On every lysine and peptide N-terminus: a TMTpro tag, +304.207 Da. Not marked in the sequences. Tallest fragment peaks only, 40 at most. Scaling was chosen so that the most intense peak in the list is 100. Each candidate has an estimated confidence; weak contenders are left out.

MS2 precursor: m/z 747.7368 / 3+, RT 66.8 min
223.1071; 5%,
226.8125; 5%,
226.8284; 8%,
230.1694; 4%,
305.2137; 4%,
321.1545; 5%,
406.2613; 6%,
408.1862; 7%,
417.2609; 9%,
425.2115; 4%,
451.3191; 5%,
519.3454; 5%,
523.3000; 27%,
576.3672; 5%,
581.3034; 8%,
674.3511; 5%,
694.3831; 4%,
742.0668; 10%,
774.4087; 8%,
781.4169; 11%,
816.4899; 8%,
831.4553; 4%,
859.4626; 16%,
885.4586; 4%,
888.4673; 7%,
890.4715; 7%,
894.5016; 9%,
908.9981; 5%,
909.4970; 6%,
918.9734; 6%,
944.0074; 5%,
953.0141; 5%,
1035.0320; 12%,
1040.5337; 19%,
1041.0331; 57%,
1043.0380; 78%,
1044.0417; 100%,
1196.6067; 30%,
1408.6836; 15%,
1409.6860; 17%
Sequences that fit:
1. TIGTRPDNGMLSLGVSYR 99%
Formula: C90[13C]7H162N26[15N]2O30S
Error: -1.0 ppm
Bond coverage: 11 of 17
Measured neutral mass: 2240.189 Da
Specificity: one end was not made by the enzyme
Stretches of unproven order: T4-R5, P6-D7, N8-M10, S16-R18
Fragment ions: 305.2137 tag ion | 321.1545 y(2)-NH3 | 406.2613 b(1) | 408.1862 y(3)-NH3 | 417.2609 b(5)^2 | 425.2115 y(3) | 519.3454 b(2) | 523.3000 b(7)^2 | 576.3672 b(3) | 581.3034 y(5) | 674.3511 b(10)^2 | 694.3831 y(6) | 742.0668 prec-NH3^3 | 774.4087 b(12)^2 | 781.4169 y(7) | 816.4899 b(5)-NH3 | 859.4626 b(14)^2 | 894.5016 y(8) | 908.9981 b(15)^2 | 909.4970 b(15)^2 M+1 | 944.0074 b(16)-NH3^2 | 1196.6067 y(11) | 1408.6836 y(13) | 1409.6860 y(13) M+1

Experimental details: The protein sample was treated with trypsin for digestion. The experiment used Orbitrap Fusion Lumos as its mass spectrometer.